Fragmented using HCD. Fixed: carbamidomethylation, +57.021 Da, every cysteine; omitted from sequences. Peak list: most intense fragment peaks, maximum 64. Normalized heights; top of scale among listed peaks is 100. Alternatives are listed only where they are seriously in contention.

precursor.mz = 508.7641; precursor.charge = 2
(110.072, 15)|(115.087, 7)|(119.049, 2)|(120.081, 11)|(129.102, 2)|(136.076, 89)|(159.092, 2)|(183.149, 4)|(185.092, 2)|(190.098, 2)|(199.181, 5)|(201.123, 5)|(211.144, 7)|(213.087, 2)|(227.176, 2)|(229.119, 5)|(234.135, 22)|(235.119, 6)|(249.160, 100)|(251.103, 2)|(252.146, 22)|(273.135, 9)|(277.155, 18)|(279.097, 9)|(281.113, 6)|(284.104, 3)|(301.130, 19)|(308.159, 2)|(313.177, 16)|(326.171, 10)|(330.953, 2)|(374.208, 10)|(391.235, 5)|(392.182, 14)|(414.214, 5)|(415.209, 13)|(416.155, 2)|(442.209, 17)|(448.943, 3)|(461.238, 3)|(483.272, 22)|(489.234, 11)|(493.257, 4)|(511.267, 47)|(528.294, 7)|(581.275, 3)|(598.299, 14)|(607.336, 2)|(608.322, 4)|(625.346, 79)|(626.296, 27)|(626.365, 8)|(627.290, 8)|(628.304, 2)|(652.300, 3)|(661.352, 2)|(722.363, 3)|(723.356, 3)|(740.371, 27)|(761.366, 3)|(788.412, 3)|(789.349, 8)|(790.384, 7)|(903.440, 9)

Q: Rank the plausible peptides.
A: YLN(deam)PHIMK, good

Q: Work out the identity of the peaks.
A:
110.07 → immonium H
129.10 → y1-18
136.08 → immonium Y
185.09 → int(N(deam)P-28)
201.12 → int(LN(deam)-28)
213.09 → int(N(deam)P)
229.12 → int(LN(deam))
235.12 → int(PH)
249.16 → a2
277.16 → b2
313.18 → y5^2
326.17 → int(LN(deam)P)
374.21 → y3-17
391.24 → y3
392.18 → b3
461.24 → a4
489.23 → b4
511.27 → y4-17
528.29 → y4
598.30 → a5
608.32 → y5-17
625.35 → y5
626.30 → b5
740.37 → y6

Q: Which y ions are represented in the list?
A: y3, y4, y5 and y6.

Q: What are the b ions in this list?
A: b2, b3, b4 and b5.

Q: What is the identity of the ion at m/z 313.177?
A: The ion y5^2 accounts for m/z 313.177: the last 5 residues (PHIMK), charge 2+.

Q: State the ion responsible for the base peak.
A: Identity of m/z 249.160: a2 - the first 2 residues (YL), charge 1+, minus CO.